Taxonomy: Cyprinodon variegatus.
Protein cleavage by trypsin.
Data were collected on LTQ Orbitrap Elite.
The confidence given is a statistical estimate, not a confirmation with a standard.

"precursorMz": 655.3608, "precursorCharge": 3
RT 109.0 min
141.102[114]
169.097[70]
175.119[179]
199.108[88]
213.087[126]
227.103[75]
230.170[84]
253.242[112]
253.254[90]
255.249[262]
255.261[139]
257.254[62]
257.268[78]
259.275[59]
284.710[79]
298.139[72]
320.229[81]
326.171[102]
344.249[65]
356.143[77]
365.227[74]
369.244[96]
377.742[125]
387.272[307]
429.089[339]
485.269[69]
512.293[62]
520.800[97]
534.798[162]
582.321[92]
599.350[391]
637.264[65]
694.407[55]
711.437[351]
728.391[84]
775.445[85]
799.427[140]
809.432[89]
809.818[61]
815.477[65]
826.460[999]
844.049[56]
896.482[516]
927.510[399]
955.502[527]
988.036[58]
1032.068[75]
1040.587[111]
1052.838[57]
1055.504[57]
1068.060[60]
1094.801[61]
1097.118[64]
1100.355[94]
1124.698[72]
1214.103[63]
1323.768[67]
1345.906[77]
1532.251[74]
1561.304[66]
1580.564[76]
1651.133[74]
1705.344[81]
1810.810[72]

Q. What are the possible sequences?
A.
- [TMT6plex]-RPLDDELPAEPDLVR	0.99

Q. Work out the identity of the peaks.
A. 826.460 b5; 955.502 b6; 896.482 y8; 927.510 a6; 599.350 y5; 711.437 b4; 387.272 y3; 175.119 y1; 534.798 b7^2; 799.427 y7; 213.087 internal-PD; 141.102 internal-PA-CO; 326.171 internal-PLD; 582.321 y5-NH3; 809.432 b5-NH3; 199.108 internal-EP-CO; 728.391 y6; 230.170 cleaved tag; 227.103 internal-EP; 298.139 internal-PAE; 169.097 internal-PA; 485.269 y4-NH3; 694.407 b4-NH3

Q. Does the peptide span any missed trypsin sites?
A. No site was missed.

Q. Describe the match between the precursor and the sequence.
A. The calculated m/z comes out at 655.3599, for an error of +1.4 ppm.